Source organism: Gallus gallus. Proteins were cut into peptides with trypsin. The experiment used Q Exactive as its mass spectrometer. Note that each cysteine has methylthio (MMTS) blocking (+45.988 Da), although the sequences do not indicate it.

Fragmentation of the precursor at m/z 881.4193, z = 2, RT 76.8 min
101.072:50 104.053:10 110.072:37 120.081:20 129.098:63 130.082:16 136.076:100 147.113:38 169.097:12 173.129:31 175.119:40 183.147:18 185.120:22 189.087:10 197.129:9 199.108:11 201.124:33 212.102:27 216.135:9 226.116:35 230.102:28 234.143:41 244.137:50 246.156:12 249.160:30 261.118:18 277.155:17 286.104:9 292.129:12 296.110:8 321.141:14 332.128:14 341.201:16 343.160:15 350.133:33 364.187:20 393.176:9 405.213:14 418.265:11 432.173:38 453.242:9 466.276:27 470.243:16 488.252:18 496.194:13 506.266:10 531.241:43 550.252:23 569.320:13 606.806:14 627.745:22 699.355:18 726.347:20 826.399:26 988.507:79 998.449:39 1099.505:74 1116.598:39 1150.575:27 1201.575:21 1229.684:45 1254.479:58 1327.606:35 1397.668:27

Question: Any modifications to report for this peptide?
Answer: None.

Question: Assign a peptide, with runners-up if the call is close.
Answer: SLYADITGDTSGDYRK, probability 0.99

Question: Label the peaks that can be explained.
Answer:
136.076 Y immonium
147.113 y1
173.129 a2
201.124 b2
350.133 internal YAD
364.187 b3
466.276 y3
550.252 b5
606.806 y11++
826.399 y7
998.449 y9
1099.505 y10
1327.606 y12

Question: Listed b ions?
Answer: b2, b3 and b5.